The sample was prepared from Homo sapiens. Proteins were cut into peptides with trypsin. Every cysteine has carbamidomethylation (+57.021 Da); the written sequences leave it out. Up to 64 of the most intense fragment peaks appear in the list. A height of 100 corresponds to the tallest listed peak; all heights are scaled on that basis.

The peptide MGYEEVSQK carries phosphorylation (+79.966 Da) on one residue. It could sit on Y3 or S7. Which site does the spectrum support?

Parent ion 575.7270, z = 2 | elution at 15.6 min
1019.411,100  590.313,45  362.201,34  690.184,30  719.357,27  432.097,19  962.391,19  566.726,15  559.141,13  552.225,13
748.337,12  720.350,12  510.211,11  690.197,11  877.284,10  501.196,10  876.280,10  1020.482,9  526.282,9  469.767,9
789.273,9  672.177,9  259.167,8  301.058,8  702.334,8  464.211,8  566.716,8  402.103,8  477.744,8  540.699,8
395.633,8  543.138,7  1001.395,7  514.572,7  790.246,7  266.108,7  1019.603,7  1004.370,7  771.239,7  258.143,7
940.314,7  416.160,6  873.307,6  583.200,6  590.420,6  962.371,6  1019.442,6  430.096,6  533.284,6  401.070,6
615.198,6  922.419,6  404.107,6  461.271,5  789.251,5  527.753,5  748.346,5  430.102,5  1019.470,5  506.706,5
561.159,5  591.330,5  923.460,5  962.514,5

y3 at 362.201, y5 at 590.313 and b5 at 690.184 can be explained by Y3 but not by S7. The modification is on Y3: MGY[Phospho]EEVSQK.

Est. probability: 99%
Fragment annotation: 362.201: y3, 461.271: y4, 590.313: y5, 719.357: y6, 962.391: y7, 1019.411: y8, 510.211: y8++, 432.097: b3, 690.184: b5, 789.251: b6, 876.280: b7, 258.143: y2-NH3, 702.334: y6-NH3, 1001.395: y8-H2O, 501.196: y8-H2O++, 543.138: b4-H2O, 672.177: b5-H2O, 771.239: b6-H2O, 404.107: a3, 566.726: precursor-H2O++, 301.058: internal-GY[Phospho], 430.102: internal-GY[Phospho]E, 559.141: internal-GY[Phospho]EE, 877.284: b7 iso1